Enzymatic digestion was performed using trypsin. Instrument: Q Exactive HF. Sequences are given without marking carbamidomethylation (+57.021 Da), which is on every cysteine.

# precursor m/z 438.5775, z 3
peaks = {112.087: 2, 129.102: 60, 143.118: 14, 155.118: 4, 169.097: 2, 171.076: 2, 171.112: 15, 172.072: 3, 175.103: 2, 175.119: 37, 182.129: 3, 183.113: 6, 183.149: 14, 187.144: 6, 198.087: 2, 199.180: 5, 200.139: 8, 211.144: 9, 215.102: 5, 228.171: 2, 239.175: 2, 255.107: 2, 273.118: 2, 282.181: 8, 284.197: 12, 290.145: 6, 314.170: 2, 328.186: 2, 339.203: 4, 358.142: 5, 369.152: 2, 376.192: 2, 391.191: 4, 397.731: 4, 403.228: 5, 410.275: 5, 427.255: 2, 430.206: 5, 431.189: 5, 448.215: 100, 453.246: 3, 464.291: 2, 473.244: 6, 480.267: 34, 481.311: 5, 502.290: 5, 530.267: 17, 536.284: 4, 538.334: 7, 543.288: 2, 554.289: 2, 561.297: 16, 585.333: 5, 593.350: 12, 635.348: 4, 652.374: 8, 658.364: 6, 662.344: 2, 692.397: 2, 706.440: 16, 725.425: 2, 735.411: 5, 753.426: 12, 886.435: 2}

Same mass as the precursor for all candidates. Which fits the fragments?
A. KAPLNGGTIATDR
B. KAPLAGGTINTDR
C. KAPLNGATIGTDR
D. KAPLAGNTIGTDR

D fits best. Matched b and y ions per candidate: 5 for A, 7 for B, 10 for C and 12 for D.

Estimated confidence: 99%
Fragment annotation: 175.119 is y1 +R, 290.145 is y2 +D, 391.191 is y3 +T, 448.215 is y4 +G, 561.297 is y5 +I, 662.344 is y6 +T, 200.139 is b2 +KA, 410.275 is b4 +PL, 481.311 is b5 +A, 538.334 is b6 +G, 652.374 is b7 +N, 753.426 is b8 +T, 273.118 is y2-NH3, 430.206 is y4-H2O, 431.189 is y4-NH3, 543.288 is y5-H2O, 886.435 is y9-H2O, 182.129 is b2-H2O, 183.113 is b2-NH3, 464.291 is b5-NH3, 635.348 is b7-NH3, 735.411 is b8-H2O, 725.425 is a8, 143.118 is int IG-CO, 169.097 is int AP, 171.112 is int IG, 172.072 is int GN, 183.149 is int PL-CO, 211.144 is int PL, 282.181 is int APL, 339.203 is int PLAG, 453.246 is int PLAGN, 554.289 is int PLAGNT, 112.087 is Imm-R-NH3
Looks chimeric with: KVDVLVKGPGSGR, charge 3, m/z 437.93; its peaks: 228.171 is b2, 376.192 is y4, 473.244 is y5, 530.267 is y6, 658.364 is y7